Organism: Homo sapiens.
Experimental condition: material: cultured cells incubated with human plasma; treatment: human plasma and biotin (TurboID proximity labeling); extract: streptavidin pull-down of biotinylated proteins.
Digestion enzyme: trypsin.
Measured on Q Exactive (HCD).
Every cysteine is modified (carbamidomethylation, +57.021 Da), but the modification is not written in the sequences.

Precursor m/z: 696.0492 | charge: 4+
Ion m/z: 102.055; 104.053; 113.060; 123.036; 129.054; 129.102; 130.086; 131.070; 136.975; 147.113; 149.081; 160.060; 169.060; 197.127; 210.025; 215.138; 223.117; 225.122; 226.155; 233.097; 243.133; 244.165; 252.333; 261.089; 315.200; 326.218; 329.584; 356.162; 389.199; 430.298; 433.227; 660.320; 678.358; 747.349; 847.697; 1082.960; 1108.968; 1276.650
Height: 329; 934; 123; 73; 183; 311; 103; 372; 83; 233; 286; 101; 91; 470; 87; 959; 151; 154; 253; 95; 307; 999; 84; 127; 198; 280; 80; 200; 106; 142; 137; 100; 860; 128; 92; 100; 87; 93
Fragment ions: 147.113 y1 +K, 244.165 y2 +P, 315.200 y3 +A, 660.320 y6 +SEE, 747.349 y7 +S, 243.133 b2 +EL, 129.102 y1-H2O, 130.086 y1-NH3, 226.155 y2-H2O, 225.122 b2-H2O, 356.162 b3-H2O, 102.055 a1, 215.138 a2, 233.097 internal-ME-CO, 261.089 internal-ME, 104.053 immonium M
Matches:
  ELMEDSRTEADEDRGQGDSSEEAPK	high
Calculated monoisotopic mass: 2780.1679 Da
Precursor error: -0.1 ppm
Bonds covered: 6 of 24
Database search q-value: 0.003
Source protein: Sushi domain-containing protein 5 (SUSD5, O60279)
Location: 222-246
Species: Homo sapiens
Precursor neutral mass: 2780.168 Da
Order not shown by the fragments: E1-L2, M3-D18, S20-E22